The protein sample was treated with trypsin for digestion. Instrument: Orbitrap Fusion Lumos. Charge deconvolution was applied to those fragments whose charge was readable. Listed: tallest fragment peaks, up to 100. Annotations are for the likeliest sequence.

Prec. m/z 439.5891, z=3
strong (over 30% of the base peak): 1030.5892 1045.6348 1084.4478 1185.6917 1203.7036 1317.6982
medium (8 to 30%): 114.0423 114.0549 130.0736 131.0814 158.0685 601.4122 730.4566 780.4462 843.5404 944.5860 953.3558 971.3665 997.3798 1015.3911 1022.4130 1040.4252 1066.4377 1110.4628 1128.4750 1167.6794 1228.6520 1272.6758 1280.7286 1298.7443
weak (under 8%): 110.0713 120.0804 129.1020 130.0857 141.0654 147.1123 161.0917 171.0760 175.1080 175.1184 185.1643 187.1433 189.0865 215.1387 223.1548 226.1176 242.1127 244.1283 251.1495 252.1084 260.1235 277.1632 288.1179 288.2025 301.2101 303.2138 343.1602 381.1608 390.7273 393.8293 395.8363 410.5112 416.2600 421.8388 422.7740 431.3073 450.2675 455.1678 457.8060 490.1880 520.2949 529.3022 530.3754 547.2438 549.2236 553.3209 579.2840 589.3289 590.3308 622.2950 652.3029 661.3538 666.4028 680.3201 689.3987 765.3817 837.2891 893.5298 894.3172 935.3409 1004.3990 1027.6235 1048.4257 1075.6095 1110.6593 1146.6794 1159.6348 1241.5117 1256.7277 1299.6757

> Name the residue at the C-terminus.
The residue is lysine (K).

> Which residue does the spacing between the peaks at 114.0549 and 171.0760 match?
The gap equals 57.0211 and corresponds to glycine (G), which has a residue mass of 57.0215.

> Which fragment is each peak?
1203.7036,y11
1185.6917,y11-H2O
1045.6348,y9
730.4566,y6
944.5860,y8
114.0549,b1
843.5404,y7
601.4122,y5
1146.6794,y10
129.1020,y1-H2O
1027.6235,y9-H2O
260.1235,internal GTT
147.1123,y1
242.1127,internal GTT-H2O
431.3073,y3
171.0760,b2
301.2101,y5^2
530.3754,y4
130.0857,y1-NH3
303.2138,y2
244.1283,a3

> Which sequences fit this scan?
#1 (+42.01)-AGTTTIEAVKRK (0.99)

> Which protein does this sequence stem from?
Tropomyosin 3, related sequence 7 (Tpm3-rs7, D3Z2H9), residues 2 to 13; number of other genes with the same peptide: 1.

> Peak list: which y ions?
y1, y2, y3, y4, y5, y6, y7, y8, y9, y10 and y11.

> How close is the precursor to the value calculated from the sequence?
The error is -0.4 ppm relative to the theoretical m/z of 439.5893.